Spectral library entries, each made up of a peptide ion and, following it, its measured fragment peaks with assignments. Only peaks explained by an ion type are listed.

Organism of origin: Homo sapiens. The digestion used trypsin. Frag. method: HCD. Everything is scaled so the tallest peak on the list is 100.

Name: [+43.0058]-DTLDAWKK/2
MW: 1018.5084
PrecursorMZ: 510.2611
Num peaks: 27
129.102 100 y1-H2O
130.086 28 y1-NH3
131.045 27 a1
147.113 33 y1
159.040 20 b1
159.092 64 immonium W
232.093 4 a2
242.077 18 b2-H2O
257.197 10 y2-H2O
258.181 4 y2-NH3
260.088 22 b2
275.208 43 y2
300.156 10 LDA internal
312.155 5 TLD-H2O internal
330.166 11 TLD internal
355.161 5 b3-H2O
373.151 9 DAW internal
401.203 5 TLDA internal
461.287 16 y3
470.188 3 b4-H2O
486.235 3 LDAW internal
488.199 2 b4
532.324 24 y4
629.342 3 y5-H2O
647.352 53 y5
760.437 20 y6
861.486 6 y7
Assignment confidence: 0.99

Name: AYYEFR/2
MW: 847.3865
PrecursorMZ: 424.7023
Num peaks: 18
120.081 7 immonium F
136.076 98 immonium Y
158.093 5 y1-NH3
175.120 13 y1
207.114 75 a2
235.108 9 b2
265.119 5 YE-CO internal
293.115 7 YE internal
299.140 4 y4-NH3++
305.163 10 y2-NH3
307.652 1 y4++
322.188 45 y2
433.218 4 y3-H2O
451.231 21 y3
596.288 2 y4-H2O
597.269 4 y4-NH3
614.295 100 y4
777.358 11 y5
Assignment confidence: 0.99